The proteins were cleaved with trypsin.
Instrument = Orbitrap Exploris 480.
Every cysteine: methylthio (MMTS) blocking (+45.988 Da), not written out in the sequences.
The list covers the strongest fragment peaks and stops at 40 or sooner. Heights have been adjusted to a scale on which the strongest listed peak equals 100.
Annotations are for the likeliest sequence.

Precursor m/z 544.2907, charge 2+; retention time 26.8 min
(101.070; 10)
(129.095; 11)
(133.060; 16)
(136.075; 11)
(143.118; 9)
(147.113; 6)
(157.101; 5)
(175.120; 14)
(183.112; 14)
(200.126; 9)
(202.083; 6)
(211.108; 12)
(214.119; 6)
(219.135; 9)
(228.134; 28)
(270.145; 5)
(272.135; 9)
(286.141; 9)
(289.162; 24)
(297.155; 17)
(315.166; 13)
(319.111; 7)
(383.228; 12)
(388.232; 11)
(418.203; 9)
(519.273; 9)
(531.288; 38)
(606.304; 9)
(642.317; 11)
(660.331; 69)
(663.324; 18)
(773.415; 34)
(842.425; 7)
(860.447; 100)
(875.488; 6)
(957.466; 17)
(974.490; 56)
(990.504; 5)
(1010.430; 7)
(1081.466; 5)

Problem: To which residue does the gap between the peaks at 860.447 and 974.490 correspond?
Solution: Peak-to-peak difference 114.043; matches asparagine (N), residue mass 114.043.

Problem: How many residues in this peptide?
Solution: Its length is 9 residues.

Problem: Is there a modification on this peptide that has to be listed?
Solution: No, nothing to report.

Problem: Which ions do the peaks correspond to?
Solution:
y1 175.12
int(NS) 202.08
b2-NH3 211.11
b2 228.13
y2-NH3 272.14
y2 289.16
b3-H2O 297.16
b3 315.17
y3 418.20
y4 531.29
y5-H2O 642.32
y5 660.33
y6 773.42
y7 860.45
y8-NH3 957.47
y8 974.49

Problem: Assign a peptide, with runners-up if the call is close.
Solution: INSLELENR
Estimated probability: 99%

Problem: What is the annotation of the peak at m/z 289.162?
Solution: For m/z 289.162, the assignment is y2: the last 2 residues (NR), charge 1+.

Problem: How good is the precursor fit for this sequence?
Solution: Taking 544.2907 as the calculated m/z, the error equals -0.1 ppm.

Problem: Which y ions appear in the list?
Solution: y1, y2, y3, y4, y5, y6, y7 and y8.